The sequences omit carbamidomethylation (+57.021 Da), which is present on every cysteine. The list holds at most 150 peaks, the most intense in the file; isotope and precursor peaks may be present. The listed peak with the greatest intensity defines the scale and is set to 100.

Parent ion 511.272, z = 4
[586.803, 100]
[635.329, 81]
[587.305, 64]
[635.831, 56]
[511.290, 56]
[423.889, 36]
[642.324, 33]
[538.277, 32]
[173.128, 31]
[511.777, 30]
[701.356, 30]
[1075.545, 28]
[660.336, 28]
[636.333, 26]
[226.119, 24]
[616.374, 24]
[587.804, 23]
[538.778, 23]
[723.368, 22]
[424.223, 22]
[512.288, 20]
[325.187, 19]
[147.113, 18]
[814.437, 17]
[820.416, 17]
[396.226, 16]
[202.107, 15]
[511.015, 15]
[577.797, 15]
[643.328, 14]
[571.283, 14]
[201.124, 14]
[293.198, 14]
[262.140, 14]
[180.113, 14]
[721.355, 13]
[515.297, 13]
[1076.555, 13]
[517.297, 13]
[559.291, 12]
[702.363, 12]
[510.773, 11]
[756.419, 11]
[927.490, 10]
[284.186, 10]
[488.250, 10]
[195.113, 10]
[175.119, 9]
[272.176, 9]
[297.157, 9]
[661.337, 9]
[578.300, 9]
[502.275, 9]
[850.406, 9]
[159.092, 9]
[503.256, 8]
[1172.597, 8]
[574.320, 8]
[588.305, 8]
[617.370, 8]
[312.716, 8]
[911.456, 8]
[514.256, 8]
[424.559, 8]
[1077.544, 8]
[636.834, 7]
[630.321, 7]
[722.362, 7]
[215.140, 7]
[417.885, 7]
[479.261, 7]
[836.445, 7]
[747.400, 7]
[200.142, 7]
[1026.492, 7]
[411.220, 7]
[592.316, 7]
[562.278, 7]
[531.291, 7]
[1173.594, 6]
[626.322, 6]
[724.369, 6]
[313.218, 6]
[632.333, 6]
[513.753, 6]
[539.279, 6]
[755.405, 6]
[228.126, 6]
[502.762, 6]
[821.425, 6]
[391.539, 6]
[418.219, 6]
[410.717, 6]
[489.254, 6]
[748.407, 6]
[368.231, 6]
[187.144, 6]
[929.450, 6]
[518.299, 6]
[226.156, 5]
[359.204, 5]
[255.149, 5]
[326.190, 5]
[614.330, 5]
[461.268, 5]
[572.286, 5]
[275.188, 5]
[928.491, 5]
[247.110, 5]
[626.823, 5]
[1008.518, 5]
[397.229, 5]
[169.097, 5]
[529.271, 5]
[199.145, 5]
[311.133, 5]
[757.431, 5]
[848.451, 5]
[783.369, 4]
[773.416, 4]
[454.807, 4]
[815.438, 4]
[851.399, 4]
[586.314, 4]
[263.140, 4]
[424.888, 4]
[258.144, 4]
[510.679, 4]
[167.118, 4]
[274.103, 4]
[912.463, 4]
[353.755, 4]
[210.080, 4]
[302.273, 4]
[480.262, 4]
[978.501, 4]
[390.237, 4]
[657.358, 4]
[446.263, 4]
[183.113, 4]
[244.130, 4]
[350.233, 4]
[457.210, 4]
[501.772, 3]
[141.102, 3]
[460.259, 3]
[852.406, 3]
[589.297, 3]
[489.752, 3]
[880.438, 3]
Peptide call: APQVYTIPPPKEQ[Deamidated]MAKDK (prob. 99%)
Formula: C92H148N22O28S | Calculated mass: 2041.0554 Da | Share of listed intensity explained: 54% | Bonds covered: 16 of 17 | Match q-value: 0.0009 | Observed mass: 2041.059 Da
Fragment assignments: 147.113: y1 +K; 262.140: y2 +D; 390.237: y3 +K; 461.268: y4 +A; 592.316: y5 +M; 721.355: y6 +Q[Deamidated]; 850.406: y7 +E; 978.501: y8 +K; 1075.545: y9 +P; 538.277: y9^2; 1172.597: y10 +P; 586.803: y10^2; 391.539: y10^3; 635.329: y11^2 +P; 423.889: y11^3; 169.097: b2 +AP; 297.157: b3 +Q; 396.226: b4 +V; 559.291: b5 +Y; 660.336: b6 +T; 773.416: b7 +I; 244.130: y2-18; 529.271: y9-18^2; 577.797: y10-18^2; 626.322: y11-18^2; 642.324: b6-18; 755.405: b7-18; 141.102: a2; 368.231: a4; 531.291: a5; 167.118: internal PP-28; 187.144: internal TI-28; 195.113: internal PP; 215.140: internal TI; 226.119: internal PQ; 226.156: internal PK; 258.144: internal KE; 263.140: internal VY; 325.187: internal PQV; 488.250: internal PQVY; 589.297: internal PQVYT; 326.190: internal PQV+i; 397.229: b4+i; 424.223: y11^3+i; 424.559: y11^3+2i; 489.254: internal PQVY+i; 538.778: y9^2+i; 539.279: y9^2+2i; 578.300: y10-18^2+i; 587.305: y10^2+i; 587.804: y10^2+2i; 588.305: y10^2+3i; 626.823: y11-18^2+i; 635.831: y11^2+i; 636.333: y11^2+2i; 636.834: y11^2+3i; 643.328: b6-18+i; 661.337: b6+i; 722.362: y6+i; 1076.555: y9+i; 1173.594: y10+i

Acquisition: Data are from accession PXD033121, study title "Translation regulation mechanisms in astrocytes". Derived from Mus musculus. Peptides were produced with trypsin as the protease. The instrument in this experiment was Q Exactive HF; ions were fragmented by HCD.